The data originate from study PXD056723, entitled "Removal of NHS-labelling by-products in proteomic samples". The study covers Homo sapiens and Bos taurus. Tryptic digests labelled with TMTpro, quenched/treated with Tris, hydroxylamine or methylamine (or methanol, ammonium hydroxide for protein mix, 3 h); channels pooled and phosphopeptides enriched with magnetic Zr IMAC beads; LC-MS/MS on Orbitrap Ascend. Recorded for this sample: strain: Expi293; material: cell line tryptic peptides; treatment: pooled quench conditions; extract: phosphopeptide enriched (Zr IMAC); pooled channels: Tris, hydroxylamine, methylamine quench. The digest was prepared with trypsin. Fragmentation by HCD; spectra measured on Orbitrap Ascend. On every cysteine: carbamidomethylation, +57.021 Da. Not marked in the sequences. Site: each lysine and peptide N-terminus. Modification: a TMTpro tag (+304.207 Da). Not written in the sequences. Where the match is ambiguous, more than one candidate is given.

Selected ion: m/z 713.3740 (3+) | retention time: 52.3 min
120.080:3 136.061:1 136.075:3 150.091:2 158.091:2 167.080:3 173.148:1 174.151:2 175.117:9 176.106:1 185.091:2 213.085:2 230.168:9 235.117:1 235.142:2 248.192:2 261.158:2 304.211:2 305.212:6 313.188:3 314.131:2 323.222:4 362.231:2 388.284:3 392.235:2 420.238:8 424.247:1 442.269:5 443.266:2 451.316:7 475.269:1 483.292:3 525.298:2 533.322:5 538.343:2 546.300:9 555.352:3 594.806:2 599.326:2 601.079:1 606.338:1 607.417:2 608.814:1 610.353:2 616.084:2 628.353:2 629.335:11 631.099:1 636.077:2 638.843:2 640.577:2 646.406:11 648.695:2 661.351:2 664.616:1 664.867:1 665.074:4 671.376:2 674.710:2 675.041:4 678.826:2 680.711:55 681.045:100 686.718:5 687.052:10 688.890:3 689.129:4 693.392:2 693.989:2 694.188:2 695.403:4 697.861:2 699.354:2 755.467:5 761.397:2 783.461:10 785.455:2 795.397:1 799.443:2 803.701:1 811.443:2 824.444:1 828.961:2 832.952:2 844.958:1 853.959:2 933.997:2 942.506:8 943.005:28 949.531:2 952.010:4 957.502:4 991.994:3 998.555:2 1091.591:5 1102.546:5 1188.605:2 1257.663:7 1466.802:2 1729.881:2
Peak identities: y1 +R (175.117) | y2 +K (607.417) | y2(2+) (304.211) | y6 (1091.591) | y6(2+) (546.300) | b1 +D (420.238) | b2 +L (533.322) | b3 +L (646.406) | b4 +H (783.461) | b4(2+) (392.235) | y1-17 (158.091) | y4-18(2+) (424.247) | y8-98 (1257.663) | y8-98(2+) (629.335) | y9-98(2+) (697.861) | b6-98 (949.531) | b6-98(2+) (475.269) | a4 (755.467) | prec-98(3+) (680.711) | whole tag (305.212) | prec-98(3+) iso1 (681.045)
What it could be:
  DLLHPS[Phospho]PEEEKR	confident
Theoretical neutral mass: 2137.1066 Da
Precursor mass error: -3.0 ppm
Intensity explained: 53%
Bonds covered: 7 of 11
Neutral mass: 2137.100 Da